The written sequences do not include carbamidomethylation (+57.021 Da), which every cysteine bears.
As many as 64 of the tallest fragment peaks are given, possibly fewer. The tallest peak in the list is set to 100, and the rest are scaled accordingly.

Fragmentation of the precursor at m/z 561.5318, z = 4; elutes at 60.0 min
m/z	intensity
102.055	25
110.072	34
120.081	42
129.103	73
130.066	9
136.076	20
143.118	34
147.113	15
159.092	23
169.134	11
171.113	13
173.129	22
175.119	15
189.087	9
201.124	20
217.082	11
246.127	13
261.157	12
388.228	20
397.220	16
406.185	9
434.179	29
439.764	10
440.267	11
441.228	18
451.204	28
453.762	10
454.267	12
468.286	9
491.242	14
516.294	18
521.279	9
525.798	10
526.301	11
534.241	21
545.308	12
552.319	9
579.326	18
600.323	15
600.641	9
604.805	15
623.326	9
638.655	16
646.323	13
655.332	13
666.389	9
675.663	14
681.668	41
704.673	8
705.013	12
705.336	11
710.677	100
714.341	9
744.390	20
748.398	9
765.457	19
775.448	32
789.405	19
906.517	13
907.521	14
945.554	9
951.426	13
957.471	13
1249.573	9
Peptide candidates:
1) LSEDEAVRVAYEHGSPLEGGK (prob. 90%)
Elemental formula: C96H151N27O35
Calculated mass: 2242.0866 Da
Mass error: +5.1 ppm
Intensity explained: 37%
Backbone bonds with an ion: 7 of 20
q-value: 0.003
Ions assigned: y20+++ = 710.677; y1-H2O = 129.103; y19+++ = 681.668; H immonium = 110.072; E immonium = 102.055; a2 = 173.129; Y immonium = 136.076; y8 = 744.390; b2 = 201.124; y9++ = 441.228; y18+++ = 638.655; y1 = 147.113; y18++ = 957.471; y3 = 261.157

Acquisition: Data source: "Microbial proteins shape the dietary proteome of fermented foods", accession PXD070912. Sample conditions: material: tempeh; extract: SDS lysate, S-Trap tryptic peptides. The proteins had been digested by trypsin. The fragmentation method was HCD, and the measurements were made on Orbitrap Exploris 480.